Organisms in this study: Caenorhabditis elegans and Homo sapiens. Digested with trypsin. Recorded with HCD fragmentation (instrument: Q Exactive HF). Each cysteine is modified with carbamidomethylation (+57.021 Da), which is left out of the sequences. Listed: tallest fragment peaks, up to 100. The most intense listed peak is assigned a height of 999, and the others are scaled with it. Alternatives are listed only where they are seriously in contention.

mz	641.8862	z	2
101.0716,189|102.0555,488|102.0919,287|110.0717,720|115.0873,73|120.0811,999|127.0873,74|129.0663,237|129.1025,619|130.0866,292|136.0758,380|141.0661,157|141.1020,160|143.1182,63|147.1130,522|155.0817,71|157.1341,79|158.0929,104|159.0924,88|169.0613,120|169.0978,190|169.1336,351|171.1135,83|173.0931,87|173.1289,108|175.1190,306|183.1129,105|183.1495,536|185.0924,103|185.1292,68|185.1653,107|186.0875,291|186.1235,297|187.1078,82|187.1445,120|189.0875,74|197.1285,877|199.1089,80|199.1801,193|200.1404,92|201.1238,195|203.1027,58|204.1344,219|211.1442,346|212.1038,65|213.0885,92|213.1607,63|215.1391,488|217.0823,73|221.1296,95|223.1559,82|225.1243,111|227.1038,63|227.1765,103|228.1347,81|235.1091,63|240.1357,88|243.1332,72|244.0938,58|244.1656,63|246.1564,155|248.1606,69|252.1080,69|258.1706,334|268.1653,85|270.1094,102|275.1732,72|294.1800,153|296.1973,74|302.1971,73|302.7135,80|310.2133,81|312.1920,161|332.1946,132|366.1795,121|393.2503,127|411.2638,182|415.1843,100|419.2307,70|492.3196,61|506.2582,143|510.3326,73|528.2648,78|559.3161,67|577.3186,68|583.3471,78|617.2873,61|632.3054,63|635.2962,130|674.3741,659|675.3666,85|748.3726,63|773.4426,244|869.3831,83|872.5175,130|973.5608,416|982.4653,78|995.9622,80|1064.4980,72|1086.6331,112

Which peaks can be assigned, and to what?
y(1)	147.1130
y(5)	577.3186
y(6)	674.3741
y(7)	773.4426
y(8)	872.5175
y(9)	973.5608
y(10)	1086.6331
b(2)	197.1285
b(3)	310.2133
b(4)	411.2638
b(5)	510.3326
y(1)-H2O	129.1025
y(1)-NH3	130.0866
y(5)-H2O	559.3161
y(11)-H2O 2+	583.3471
b(4)-H2O	393.2503
b(5)-H2O	492.3196
a(2)	169.1336
internal-PLT-H2O	294.1800
internal-VVP	296.1973
internal-PLT	312.1920
internal-PSET	415.1843
internal-PSETL	528.2648
imm E	102.0555

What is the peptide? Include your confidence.
VPLTVVPSETLK (confidence 99%)

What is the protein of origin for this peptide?
Muscle M-line assembly protein unc-89 (unc-89, O01761, Caenorhabditis elegans), residues 4103 to 4114.

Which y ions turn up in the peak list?
y1, y5, y6, y7, y8, y9 and y10.